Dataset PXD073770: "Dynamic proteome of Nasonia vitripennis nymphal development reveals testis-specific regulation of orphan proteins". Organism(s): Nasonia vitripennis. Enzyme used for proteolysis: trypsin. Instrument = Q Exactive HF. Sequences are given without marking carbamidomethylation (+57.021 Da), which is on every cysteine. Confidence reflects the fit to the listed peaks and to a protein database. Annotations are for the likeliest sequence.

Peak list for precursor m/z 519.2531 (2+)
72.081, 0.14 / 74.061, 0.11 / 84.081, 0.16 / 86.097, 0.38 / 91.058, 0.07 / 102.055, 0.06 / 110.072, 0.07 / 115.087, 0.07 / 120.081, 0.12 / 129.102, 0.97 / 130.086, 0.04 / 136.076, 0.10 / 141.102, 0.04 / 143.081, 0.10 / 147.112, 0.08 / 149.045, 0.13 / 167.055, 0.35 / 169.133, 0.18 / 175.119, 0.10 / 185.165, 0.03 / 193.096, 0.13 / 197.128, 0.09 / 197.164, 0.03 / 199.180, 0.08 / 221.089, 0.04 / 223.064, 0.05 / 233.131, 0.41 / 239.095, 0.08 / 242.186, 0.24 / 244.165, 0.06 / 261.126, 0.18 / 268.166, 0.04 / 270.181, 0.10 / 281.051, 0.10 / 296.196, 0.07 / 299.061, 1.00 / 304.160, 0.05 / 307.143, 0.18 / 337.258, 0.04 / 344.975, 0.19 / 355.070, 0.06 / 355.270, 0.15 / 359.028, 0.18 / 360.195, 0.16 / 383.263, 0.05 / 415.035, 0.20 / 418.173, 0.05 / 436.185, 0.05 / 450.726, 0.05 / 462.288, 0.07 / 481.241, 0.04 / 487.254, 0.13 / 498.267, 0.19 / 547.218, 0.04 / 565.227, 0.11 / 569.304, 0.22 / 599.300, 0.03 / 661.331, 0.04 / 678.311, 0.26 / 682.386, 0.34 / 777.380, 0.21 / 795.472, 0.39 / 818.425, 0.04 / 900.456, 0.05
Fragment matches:
ion	m/z
y1 +K	147.11
y2 +C	307.14
y3 +E	436.19
y4 +E	565.23
y5 +I	678.31
y6 +V	777.38
b2 +M[Oxidation]L	261.13
b3 +V	360.20
y1-H2O	129.10
y1-NH3	130.09
y3-H2O	418.17
y4-H2O	547.22
b2-CH4SO	197.13
b3-CH4SO	296.20
a2	233.13
p-CH4SO^2	487.25
imm. V	72.08
imm. K-NH3	84.08
imm. L/I	86.10
imm. E	102.06
Suggested sequence: M[Oxidation]LVIEECK
How sure: secure, 99%
PTMs: oxidation on M1
Formula: C43H76N10O15S2
Error: -1.6 ppm
Backbone bonds with an ion: 6 of 7
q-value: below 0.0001
Source protein: T-complex protein 1 subunit epsilon (100115898, A0A7M7G6V9)
Residues: 372-379
Protein's organism: Nasonia vitripennis
Precursor neutral mass: 1036.492 Da
Residues whose order the peaks leave open: M1-L2
Likely co-fragmented peptide: IKIIAPPER, charge 2, m/z 518.83; its peaks: y1 175.12, b2 242.19, y2 304.16, b3 355.27, y4 498.27, y5 569.30, y6 682.39, y7 795.47